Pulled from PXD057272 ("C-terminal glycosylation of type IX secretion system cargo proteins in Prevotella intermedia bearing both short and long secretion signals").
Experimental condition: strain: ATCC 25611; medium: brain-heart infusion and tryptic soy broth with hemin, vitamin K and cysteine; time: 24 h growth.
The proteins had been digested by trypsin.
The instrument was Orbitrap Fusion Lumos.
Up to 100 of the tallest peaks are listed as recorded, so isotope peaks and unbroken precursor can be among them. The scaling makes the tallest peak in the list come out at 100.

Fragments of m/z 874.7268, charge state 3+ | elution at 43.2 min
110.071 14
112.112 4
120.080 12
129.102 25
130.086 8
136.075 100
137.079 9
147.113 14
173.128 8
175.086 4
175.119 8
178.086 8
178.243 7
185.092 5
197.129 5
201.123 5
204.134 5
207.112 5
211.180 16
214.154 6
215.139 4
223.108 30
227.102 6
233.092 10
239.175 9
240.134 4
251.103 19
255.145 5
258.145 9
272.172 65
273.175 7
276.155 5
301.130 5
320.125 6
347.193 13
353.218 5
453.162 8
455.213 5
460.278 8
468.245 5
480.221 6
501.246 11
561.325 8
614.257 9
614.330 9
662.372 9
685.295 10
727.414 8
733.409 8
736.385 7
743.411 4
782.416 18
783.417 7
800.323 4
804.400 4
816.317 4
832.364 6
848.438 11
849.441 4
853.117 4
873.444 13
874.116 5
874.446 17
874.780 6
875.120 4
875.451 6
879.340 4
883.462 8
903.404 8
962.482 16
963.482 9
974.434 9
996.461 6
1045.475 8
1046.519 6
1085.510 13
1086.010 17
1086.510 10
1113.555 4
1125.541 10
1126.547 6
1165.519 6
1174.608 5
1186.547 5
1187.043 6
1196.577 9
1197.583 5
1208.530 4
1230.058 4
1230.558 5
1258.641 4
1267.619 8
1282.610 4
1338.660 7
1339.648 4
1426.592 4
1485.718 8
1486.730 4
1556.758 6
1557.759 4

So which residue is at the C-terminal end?
Lysine, i.e. K.

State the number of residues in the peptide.
24 residues in total.

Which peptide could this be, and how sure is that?
YSSDPSEYHAFAAAYNDATTIAEK
Probability: 0.99

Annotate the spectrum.
110.071 [imm. H], 120.080 [imm. F], 129.102 [y1-H2O], 130.086 [y1-NH3], 136.075 [imm. Y], 137.079 [imm. Y isotope], 147.113 [y1], 185.092 [PS internal], 197.129 [TI-H2O internal], 215.139 [TI internal], 223.108 [a2], 233.092 [b2-H2O], 251.103 [b2], 258.145 [y2-H2O], 276.155 [y2], 301.130 [YH internal], 320.125 [b3-H2O], 347.193 [y3], 453.162 [b4], 460.278 [y4], 561.325 [y5], 614.257 [PSEYH internal], 662.372 [y6], 685.295 [PSEYHA internal], 733.409 [y7], 848.438 [y8], 849.441 [y8 isotope], 962.482 [y9], 963.482 [y9 isotope], 1085.510 [y20 2+], 1086.010 [y20 2+ isotope], 1086.510 [y20 2+ 2nd isotope], 1125.541 [y10], 1126.547 [y10 isotope], 1186.547 [y22 2+], 1187.043 [y22 2+ isotope], 1196.577 [y11], 1197.583 [y11 isotope], 1230.058 [y23 2+], 1230.558 [y23 2+ isotope], 1267.619 [y12], 1338.660 [y13], 1426.592 [b13], 1485.718 [y14], 1486.730 [y14 isotope], 1556.758 [y15], 1557.759 [y15 isotope]

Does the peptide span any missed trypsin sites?
No, none.

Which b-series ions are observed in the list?
b2, b4 and b13.